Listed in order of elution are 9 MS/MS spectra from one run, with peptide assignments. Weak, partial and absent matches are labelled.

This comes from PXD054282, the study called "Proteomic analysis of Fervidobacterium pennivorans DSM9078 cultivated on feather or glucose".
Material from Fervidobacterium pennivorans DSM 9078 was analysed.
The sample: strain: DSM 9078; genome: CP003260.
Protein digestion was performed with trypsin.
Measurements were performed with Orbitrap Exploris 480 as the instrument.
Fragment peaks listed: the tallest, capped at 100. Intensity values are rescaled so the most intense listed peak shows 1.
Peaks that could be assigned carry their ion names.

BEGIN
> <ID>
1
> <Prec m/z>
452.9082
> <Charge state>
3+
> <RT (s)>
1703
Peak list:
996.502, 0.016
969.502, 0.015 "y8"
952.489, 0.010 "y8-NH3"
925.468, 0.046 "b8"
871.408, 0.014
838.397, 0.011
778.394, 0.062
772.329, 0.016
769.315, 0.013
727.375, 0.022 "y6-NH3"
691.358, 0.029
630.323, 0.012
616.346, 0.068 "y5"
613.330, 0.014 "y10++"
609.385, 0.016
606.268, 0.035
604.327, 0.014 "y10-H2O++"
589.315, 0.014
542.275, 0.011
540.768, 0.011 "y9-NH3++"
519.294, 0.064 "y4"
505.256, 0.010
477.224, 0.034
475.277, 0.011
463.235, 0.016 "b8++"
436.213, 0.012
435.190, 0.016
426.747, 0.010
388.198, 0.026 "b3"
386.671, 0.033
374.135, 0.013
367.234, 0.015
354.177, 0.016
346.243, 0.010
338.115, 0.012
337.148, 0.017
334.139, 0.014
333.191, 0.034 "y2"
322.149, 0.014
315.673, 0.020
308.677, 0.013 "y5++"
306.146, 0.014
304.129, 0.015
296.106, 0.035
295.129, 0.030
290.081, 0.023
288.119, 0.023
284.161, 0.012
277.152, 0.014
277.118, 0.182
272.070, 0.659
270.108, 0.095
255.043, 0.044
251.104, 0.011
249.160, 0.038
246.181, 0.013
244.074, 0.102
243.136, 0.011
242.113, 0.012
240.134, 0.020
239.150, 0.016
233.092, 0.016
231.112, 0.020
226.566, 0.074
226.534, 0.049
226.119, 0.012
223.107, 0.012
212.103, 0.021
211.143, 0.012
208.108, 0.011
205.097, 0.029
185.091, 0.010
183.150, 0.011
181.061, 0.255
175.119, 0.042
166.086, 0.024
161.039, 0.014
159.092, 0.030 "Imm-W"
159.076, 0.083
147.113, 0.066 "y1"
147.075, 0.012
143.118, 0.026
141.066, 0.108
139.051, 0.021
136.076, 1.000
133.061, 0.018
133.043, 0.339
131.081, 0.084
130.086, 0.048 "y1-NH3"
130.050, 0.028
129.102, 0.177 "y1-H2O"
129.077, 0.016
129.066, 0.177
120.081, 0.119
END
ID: MKQPQQPSVWK
Match probability: 0.80

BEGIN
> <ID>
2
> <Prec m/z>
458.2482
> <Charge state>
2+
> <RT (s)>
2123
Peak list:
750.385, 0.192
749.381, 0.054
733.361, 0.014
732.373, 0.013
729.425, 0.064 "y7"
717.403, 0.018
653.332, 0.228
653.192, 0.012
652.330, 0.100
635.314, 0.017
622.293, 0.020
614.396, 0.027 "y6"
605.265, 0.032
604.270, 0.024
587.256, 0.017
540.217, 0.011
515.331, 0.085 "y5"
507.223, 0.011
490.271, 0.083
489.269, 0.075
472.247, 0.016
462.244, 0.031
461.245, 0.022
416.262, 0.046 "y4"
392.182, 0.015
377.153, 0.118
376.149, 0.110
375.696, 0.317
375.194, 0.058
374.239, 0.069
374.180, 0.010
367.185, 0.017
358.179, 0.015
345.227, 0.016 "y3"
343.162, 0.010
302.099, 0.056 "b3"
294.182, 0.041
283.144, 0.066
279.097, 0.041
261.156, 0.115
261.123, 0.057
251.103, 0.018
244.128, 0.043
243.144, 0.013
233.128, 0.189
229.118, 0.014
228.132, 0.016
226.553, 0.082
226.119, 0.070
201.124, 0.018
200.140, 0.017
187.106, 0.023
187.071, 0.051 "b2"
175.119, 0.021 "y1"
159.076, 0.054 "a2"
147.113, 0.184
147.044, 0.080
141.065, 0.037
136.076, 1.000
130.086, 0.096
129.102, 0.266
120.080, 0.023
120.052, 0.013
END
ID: GEDVVAGIR
Match probability: 0.90
Cleavages seen: 6 of 8
Residues whose order the peaks leave open: G1-E2, G7-I8

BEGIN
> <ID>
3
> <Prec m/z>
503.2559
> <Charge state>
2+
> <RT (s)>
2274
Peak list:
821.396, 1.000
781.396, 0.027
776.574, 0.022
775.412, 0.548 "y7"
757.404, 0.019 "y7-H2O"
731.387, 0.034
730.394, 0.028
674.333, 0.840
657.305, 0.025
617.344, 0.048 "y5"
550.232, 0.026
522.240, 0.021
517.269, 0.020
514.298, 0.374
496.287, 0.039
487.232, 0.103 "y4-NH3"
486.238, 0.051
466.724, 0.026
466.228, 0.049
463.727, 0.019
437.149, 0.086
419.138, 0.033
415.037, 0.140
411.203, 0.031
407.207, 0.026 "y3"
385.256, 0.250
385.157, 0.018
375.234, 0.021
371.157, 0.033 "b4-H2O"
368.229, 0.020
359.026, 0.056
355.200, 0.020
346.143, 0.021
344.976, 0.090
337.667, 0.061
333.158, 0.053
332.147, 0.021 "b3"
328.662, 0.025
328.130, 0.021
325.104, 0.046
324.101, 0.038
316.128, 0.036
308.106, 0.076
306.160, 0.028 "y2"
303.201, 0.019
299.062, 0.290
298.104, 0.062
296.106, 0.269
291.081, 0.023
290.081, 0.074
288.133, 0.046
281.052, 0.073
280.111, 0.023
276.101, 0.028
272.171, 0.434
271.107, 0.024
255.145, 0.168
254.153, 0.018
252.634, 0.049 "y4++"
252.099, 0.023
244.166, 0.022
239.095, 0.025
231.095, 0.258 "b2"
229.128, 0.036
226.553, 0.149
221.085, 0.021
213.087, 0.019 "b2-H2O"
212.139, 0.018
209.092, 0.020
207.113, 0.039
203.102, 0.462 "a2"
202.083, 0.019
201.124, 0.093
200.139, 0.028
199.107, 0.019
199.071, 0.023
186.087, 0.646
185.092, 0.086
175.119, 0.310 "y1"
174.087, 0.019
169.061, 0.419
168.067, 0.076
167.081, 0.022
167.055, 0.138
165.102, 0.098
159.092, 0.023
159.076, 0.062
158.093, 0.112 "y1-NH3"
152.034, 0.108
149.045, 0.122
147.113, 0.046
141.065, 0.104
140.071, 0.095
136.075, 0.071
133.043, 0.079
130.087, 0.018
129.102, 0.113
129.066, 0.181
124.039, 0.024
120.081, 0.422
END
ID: TETGLPTMR
Match probability: 0.99
Cleavages seen: 7 of 8
Residues whose order the peaks leave open: T1-E2

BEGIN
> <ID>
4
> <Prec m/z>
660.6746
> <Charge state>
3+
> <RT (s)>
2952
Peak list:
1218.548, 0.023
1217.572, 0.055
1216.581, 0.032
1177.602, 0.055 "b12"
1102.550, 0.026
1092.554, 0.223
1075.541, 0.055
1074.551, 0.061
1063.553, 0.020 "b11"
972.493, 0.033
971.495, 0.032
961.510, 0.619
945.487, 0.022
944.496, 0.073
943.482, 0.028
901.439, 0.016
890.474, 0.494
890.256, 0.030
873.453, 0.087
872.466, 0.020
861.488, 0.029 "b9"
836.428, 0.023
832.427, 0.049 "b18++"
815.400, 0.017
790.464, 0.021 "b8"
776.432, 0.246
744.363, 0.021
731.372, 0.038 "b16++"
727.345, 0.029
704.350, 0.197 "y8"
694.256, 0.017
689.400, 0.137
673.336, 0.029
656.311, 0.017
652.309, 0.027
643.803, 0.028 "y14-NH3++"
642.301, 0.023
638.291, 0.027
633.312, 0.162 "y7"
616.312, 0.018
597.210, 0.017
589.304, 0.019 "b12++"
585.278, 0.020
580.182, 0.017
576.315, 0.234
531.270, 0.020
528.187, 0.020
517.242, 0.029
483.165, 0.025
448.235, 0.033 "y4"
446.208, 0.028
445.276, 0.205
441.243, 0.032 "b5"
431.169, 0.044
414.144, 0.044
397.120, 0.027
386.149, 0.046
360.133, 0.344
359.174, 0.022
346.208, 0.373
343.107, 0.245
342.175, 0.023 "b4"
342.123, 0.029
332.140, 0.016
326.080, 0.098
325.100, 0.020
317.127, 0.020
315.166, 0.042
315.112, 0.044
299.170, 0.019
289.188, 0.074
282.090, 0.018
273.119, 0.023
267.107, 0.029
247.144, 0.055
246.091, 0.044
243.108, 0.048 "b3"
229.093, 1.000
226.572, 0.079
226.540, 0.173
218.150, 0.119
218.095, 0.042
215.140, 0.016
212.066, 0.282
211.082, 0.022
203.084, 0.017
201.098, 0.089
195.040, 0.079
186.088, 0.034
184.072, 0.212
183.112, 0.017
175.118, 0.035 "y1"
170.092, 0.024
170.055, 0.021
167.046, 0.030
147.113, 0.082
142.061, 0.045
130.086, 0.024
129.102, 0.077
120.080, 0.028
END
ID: GGQVVVHIASDNVAGGAMAAR
Match probability: 0.90
Cleavages seen: 13 of 20
Residues whose order the peaks leave open: G1-Q3, V6-I8, S10-D11

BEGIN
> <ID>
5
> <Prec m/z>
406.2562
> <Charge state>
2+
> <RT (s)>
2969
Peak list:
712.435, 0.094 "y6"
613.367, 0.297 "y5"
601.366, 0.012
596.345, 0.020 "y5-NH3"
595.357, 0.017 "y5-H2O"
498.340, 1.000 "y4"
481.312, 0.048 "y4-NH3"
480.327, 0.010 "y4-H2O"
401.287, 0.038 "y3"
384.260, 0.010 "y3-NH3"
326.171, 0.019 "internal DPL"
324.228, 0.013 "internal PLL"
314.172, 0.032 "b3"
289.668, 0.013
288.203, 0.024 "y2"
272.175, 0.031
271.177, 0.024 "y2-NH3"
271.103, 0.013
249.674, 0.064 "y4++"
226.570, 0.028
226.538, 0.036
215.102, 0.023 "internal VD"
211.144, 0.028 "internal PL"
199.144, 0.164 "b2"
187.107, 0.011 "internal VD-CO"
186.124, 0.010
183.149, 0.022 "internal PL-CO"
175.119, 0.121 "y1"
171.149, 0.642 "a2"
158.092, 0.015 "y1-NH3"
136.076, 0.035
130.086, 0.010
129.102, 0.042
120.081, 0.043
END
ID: VVDPLLR
Match probability: 0.99
Cleavages seen: 6 of 6
Residues whose order the peaks leave open: none

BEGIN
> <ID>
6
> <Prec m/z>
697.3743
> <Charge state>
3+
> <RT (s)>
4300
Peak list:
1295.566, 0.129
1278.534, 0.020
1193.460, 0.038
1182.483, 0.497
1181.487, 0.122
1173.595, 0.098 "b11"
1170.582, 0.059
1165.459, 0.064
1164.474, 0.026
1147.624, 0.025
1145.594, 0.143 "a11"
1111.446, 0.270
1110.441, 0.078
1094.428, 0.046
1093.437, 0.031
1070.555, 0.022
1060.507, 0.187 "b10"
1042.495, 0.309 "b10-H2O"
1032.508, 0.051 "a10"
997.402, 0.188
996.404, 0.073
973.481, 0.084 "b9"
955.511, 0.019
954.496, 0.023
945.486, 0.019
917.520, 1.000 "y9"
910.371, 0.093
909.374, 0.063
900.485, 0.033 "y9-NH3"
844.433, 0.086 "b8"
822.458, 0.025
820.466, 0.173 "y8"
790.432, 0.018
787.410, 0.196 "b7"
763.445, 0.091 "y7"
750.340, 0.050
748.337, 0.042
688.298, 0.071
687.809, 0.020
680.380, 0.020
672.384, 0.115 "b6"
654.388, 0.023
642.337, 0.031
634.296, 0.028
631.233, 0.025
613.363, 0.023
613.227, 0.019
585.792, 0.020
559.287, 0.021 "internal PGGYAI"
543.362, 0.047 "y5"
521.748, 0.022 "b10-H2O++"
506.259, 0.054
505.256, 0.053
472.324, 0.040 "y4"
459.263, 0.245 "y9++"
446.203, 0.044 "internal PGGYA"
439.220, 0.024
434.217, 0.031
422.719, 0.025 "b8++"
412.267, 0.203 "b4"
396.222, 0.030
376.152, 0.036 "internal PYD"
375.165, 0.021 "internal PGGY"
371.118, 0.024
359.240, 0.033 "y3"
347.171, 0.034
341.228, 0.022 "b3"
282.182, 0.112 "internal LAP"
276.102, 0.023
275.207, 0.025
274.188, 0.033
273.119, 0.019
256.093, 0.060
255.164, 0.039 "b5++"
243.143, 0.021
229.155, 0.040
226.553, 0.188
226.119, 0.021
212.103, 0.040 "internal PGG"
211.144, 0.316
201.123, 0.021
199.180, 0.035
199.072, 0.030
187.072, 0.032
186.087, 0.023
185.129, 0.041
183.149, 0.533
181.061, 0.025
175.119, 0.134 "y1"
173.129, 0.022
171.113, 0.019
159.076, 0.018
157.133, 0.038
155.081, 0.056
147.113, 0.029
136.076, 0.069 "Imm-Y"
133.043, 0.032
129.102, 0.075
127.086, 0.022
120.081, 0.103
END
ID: RALAPYDGESIPGGYAIALR
Match probability: 0.99
Cleavages seen: 15 of 19
Residues whose order the peaks leave open: R1-L3, G14-Y15, A18-L19

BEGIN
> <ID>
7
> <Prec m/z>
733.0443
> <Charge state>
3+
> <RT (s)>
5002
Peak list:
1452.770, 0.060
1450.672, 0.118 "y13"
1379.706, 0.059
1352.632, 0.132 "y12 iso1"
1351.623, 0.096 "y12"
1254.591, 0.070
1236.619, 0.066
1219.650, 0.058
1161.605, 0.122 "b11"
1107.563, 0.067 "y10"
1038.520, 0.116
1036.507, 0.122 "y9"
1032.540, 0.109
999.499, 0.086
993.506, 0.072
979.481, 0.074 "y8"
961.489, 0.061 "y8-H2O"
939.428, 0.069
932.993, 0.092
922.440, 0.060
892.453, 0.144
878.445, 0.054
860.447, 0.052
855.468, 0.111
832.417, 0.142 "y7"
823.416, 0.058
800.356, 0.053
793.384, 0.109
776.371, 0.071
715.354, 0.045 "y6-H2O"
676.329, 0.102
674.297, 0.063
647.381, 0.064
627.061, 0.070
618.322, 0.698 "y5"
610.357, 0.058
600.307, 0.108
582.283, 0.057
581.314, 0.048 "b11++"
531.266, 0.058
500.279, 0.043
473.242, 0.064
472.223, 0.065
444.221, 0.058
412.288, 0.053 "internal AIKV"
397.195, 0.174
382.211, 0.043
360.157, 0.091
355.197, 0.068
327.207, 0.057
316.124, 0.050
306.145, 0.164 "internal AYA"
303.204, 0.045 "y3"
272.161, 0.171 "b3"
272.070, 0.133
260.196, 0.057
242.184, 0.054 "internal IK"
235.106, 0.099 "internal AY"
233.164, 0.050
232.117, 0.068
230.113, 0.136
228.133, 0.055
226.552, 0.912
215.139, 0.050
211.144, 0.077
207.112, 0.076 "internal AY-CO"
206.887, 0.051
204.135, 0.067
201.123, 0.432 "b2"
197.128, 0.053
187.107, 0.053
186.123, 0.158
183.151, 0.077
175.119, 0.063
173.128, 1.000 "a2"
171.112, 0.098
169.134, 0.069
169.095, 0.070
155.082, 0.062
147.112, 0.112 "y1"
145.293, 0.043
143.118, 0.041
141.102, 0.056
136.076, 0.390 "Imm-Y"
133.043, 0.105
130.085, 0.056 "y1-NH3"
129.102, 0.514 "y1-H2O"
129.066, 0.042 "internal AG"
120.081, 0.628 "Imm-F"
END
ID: SIAYAIKVDEAGFVDPW(diox)GVK
Match probability: 0.85
Cleavages seen: 11 of 19
Residues whose order the peaks leave open: S1-I2, Y4-K7, D9-E10, V14-D15, P16-W17, G18-V19

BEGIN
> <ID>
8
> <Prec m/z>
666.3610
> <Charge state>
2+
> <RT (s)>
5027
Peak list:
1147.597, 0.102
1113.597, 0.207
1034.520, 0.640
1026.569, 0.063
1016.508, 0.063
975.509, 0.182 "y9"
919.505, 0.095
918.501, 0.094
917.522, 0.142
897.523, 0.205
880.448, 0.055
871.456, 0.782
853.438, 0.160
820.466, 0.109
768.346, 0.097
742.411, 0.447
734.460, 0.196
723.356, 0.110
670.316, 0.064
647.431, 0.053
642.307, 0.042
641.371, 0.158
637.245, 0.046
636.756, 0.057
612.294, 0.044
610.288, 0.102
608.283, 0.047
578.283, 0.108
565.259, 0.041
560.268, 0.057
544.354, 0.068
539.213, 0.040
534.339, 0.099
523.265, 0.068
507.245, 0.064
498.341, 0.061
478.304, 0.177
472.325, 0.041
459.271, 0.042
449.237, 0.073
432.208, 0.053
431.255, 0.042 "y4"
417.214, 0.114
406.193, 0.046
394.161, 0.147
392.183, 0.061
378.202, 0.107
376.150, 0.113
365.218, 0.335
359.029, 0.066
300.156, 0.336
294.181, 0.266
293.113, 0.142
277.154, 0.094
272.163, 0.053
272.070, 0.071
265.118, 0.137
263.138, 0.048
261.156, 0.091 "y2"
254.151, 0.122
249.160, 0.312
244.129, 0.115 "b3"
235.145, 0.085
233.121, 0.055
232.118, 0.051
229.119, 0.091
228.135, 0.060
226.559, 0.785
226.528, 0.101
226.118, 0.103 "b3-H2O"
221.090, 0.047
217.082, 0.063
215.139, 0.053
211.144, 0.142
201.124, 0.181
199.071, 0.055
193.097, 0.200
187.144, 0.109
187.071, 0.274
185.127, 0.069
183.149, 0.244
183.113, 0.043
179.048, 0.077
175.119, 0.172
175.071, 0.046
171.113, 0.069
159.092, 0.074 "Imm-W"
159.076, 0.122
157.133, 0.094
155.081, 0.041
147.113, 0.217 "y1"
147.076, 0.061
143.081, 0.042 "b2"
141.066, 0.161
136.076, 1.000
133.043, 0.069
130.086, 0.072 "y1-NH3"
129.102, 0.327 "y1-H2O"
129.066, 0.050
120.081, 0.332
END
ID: AATLGGWMLGINK
Match probability: 0.90
Cleavages seen: 6 of 12
Residues whose order the peaks leave open: G5-L9, G10-I11

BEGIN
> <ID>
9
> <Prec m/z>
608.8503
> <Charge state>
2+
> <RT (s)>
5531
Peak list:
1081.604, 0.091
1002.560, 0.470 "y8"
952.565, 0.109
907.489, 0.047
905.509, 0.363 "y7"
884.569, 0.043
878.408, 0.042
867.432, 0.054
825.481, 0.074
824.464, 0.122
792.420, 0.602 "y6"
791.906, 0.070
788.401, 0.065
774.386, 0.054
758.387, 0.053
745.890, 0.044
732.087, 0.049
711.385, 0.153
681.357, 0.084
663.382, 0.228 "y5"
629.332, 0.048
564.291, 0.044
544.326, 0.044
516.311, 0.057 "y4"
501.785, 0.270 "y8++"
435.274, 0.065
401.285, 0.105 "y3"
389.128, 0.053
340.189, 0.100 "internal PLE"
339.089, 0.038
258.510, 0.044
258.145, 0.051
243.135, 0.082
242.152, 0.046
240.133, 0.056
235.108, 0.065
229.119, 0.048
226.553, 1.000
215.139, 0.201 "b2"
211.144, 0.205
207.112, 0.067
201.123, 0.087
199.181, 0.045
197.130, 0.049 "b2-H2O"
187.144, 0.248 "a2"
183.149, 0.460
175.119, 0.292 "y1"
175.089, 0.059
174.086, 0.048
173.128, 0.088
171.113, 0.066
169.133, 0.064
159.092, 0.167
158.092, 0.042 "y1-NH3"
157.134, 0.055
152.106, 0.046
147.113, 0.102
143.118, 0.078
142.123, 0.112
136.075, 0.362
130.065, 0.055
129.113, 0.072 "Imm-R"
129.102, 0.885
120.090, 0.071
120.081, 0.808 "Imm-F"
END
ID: LTPLEFDLLR
Match probability: 0.99
Cleavages seen: 7 of 9
Residues whose order the peaks leave open: L1-T2